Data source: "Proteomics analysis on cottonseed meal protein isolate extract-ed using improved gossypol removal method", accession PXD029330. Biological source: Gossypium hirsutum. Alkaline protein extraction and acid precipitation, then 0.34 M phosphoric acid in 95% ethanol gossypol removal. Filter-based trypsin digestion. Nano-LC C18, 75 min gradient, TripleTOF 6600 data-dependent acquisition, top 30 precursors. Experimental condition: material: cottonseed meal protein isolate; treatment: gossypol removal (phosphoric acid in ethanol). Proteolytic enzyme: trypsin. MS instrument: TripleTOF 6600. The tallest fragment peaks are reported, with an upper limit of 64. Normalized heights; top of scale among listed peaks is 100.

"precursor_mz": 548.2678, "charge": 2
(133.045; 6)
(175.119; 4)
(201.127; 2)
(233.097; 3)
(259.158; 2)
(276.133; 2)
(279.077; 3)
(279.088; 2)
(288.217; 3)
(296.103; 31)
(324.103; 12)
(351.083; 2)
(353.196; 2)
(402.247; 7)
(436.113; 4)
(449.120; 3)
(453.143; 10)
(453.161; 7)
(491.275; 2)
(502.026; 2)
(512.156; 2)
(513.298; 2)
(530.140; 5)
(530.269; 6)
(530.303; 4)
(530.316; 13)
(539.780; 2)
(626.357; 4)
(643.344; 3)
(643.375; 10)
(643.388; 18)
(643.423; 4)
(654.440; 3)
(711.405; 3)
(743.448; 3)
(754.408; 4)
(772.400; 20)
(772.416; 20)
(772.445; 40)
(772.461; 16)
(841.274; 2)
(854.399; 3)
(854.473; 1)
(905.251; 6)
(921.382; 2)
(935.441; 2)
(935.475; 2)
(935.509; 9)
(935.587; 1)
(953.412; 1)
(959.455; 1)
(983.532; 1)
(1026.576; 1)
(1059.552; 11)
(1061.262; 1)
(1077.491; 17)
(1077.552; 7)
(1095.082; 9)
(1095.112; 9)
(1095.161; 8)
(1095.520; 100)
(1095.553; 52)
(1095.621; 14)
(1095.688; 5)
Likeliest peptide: C[+57.0215]YELQNLR (near certain, 99%)
Modified residues: carbamidomethylation on C1
Molecular formula: C46H74N14O15S
Mass error: +2.9 ppm
Intensity explained: 44%
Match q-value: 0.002
Source protein: 2S albumin seed storage protein (LOC107959765, A0A1U8PKJ6)
Residues: 78-85
Protein's organism: Gossypium hirsutum
Specificity: one end was not made by the enzyme
Ions assigned: a1 (133.045) | y1 (175.119) | a2 (296.103) | b2 (324.103) | y3 (402.247) | b3 (453.143) | y4 (530.303) | y5-NH3 (626.357) | y5 (643.388) | y6-H2O (754.408) | y6 (772.445) | y7 (935.509) | p (1095.520)